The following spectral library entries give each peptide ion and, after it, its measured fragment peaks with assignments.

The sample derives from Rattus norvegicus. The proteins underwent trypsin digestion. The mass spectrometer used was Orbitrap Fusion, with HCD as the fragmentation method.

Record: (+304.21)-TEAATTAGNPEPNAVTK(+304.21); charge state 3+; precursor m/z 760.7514
pico 146.453 intens. 868
pico 150.725 intens. 886
pico 178.065 intens. 770
pico 185.144 intens. 925
pico 189.036 intens. 839
pico 199.108 intens. 1299 <internal PE-CO>
pico 212.103 intens. 3982 <internal NP>
pico 226.088 intens. 5839
pico 226.094 intens. 2966
pico 227.103 intens. 1821 <internal PE>
pico 283.140 intens. 4028 <internal PNA>
pico 320.601 intens. 932
pico 406.263 intens. 1189 <b(1)>
pico 410.520 intens. 853
pico 414.121 intens. 840
pico 422.230 intens. 1710
pico 431.236 intens. 1986
pico 451.320 intens. 3459 <y(1)>
pico 535.305 intens. 1534 <b(2)>
pico 552.370 intens. 9999 <y(2)>
pico 606.343 intens. 4475 <b(3)>
pico 648.389 intens. 4448
pico 651.437 intens. 3681 <y(3)>
pico 677.380 intens. 3894 <b(4)>
pico 722.476 intens. 945 <y(4)>
pico 778.428 intens. 1550 <b(5)>
pico 933.570 intens. 4238 <y(6)>
pico 953.091 intens. 849
pico 1121.578 intens. 994 <b(9)>
pico 1334.514 intens. 989
pico 1361.720 intens. 981
pico 1643.651 intens. 981
pico 1717.588 intens. 934
pico 1732.391 intens. 990
pico 2078.234 intens. 965
pico 2094.485 intens. 924
Posterior probability: 0.99